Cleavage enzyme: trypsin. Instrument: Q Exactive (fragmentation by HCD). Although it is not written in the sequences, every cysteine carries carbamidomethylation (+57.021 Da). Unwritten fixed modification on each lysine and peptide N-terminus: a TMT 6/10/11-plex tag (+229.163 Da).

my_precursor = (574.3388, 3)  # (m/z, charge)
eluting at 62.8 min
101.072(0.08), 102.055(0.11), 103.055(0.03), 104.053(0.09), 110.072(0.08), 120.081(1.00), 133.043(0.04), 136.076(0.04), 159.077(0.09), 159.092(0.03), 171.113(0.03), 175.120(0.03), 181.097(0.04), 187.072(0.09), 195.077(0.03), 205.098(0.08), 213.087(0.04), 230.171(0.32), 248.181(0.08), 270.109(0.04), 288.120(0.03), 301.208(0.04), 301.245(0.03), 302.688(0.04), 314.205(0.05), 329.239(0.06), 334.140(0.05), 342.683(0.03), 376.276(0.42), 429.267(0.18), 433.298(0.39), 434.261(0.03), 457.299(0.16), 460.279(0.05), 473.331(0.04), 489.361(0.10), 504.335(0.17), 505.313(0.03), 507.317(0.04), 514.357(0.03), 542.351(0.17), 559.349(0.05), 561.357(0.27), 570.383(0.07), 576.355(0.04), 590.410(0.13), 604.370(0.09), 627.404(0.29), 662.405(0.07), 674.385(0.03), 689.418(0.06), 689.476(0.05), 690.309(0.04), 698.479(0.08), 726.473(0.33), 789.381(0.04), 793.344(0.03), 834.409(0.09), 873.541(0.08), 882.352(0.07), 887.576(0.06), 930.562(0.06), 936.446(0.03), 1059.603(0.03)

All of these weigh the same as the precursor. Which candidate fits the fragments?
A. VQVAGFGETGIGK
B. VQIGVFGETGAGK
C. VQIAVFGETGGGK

It is B, VQIGVFGETGAGK.

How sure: 0.99
Explained peaks:
101.072,Q immonium
102.055,E immonium
120.081,F immonium
159.077,internal TG
171.113,internal IG
187.072,internal GE
205.098,internal FG
230.171,intact tag
270.109,internal GET-18
288.120,internal GET
301.245,a1
329.239,b1
334.140,internal FGE
376.276,y1
433.298,y2
457.299,b2
504.335,y3
561.357,y4
570.383,b3
627.404,b4
662.405,y5
698.479,a5
726.473,b5
873.541,b6
930.562,b7
1059.603,b8